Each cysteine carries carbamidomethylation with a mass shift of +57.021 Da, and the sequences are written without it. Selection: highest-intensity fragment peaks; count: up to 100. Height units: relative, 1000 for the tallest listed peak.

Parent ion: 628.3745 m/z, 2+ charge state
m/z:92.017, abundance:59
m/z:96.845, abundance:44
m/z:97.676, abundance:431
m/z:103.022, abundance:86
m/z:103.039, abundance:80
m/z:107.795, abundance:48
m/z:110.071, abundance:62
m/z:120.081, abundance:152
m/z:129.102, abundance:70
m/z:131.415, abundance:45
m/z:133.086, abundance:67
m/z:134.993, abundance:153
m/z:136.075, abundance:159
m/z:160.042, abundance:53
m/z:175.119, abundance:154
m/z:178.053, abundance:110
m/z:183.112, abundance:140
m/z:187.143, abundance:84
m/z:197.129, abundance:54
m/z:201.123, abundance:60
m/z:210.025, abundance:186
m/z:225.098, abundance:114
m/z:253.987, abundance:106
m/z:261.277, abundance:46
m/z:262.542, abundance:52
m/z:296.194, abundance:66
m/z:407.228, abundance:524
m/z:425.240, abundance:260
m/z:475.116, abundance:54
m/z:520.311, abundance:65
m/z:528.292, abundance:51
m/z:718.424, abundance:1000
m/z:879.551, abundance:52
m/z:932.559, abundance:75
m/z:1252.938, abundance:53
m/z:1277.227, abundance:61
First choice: [Gln->pyro-Glu]-QIVTIPSFIVR
How sure: 90%
Modifications: cyclisation to pyroglutamate on the N-terminus; Elemental formula: C60H98N14O15; Precursor mass error: +0.7 ppm; Bonds covered: 4 of 10; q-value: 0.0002; Observed mass: 1254.734 Da
Peak annotations:
120.08  immonium F
175.12  y1
183.11  internal VT-H2O
197.13  a2
201.12  internal VT
296.19  a3
407.23  b4-H2O
425.24  b4
520.31  b5-H2O
718.42  y6
932.56  y8

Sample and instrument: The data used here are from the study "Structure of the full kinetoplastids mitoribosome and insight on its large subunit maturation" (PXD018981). Species in the dataset: Leishmania tarentolae and Trypanosoma cruzi cruzi. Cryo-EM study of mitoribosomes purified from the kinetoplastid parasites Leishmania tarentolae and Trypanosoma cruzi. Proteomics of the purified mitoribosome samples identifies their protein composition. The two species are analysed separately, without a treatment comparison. The protease used was trypsin. MS instrument: Q Exactive | fragmentation: HCD.